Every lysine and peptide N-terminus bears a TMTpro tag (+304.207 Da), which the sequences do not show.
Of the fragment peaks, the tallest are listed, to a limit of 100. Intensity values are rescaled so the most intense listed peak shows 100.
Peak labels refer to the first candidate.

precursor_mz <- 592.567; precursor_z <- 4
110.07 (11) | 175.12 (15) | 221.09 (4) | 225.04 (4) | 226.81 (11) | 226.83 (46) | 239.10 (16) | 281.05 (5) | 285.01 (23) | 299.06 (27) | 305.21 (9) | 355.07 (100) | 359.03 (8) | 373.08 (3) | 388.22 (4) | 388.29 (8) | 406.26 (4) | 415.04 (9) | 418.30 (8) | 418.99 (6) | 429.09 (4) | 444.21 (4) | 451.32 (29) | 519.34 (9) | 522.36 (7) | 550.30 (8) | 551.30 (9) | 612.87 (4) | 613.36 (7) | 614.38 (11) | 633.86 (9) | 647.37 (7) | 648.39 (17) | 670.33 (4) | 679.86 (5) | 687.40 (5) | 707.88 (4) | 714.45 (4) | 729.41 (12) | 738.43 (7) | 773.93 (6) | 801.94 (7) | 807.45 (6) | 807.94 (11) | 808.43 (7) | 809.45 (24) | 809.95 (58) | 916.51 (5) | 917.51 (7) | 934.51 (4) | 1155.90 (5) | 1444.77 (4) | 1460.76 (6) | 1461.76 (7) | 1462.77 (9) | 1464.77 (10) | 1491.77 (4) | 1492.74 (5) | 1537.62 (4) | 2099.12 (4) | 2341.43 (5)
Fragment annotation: 451.32 y1; 522.36 y2; 738.43 y4; 418.30 b1; 647.37 b3; 917.51 b7; 633.86 b10++; 110.07 Imm-H; 305.21 whole tag
Top candidate: INDGAAAHVLM[Oxidation]SESEAK 0.90
Mods: oxidation on M11
Molecular formula: C88[13C]14H169N23[15N]4O34S
Monoisotopic mass: 2366.2397 Da
Share of listed intensity explained: 14%
Taxon: Bdellovibrio bacteriovorus
Observed mass: 2366.239 Da
Order not fixed by the main ion series: N2-D3, G4-A7, H8-L10, M11-E13, S14-E15

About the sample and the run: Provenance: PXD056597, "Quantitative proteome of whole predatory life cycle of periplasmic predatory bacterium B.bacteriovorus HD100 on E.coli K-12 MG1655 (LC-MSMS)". The sample comes from Bdellovibrio bacteriovorus HD100. Sample details: strain: HD100 and K-12 MG1655; material: cell pellet; genotype: wild type; medium: Ca/HEPES buffer. Peptides were generated by digestion with trypsin. Recorded on Orbitrap Fusion Lumos.